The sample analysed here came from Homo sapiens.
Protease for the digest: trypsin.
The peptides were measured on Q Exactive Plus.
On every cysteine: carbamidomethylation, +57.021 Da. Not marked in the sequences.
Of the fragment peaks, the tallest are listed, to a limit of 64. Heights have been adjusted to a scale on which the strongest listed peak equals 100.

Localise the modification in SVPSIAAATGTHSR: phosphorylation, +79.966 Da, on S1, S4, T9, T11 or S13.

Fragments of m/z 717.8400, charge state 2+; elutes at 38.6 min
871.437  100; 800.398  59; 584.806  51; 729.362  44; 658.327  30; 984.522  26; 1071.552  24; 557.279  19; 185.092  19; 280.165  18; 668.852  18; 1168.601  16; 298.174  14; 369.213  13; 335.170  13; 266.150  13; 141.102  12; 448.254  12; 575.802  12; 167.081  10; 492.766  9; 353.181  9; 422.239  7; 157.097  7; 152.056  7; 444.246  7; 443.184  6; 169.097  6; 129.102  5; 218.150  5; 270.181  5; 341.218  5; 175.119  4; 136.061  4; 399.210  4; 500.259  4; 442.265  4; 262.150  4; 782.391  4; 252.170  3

site: S1 | peptide: S[Phospho]VPSIAAATGTHSR. S1 fits y12++ at 584.806, y11+ at 1071.552 and y12+ at 1168.601; the alternative, S4, fails to. The modification must be on S1, not on T9, to fit y12++ at 584.806, y8+ at 800.398 and y9+ at 871.437. Evidence: y12++ at 584.806, y8+ at 800.398 and y9+ at 871.437. Fits S1. Does not fit T11.

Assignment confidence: 99%
Interpreted peaks:
- 157.097: PS-CO internal
- 167.081: PS-H2O internal
- 169.097: b2-H3PO4+
- 175.119: y1+
- 185.092: PS internal
- 262.150: y2+
- 266.150: b3-H3PO4+
- 280.165: PSI-H2O internal
- 298.174: PSI internal
- 353.181: b4-H3PO4+
- 369.213: PSIA internal
- 399.210: y3+
- 492.766: y10++
- 500.259: y4+
- 557.279: y5+
- 575.802: y12-H2O++
- 584.806: y12++
- 658.327: y6+
- 668.852: p-H3PO4++
- 729.362: y7+
- 782.391: y8-H2O+
- 800.398: y8+
- 871.437: y9+
- 984.522: y10+
- 1071.552: y11+
- 1168.601: y12+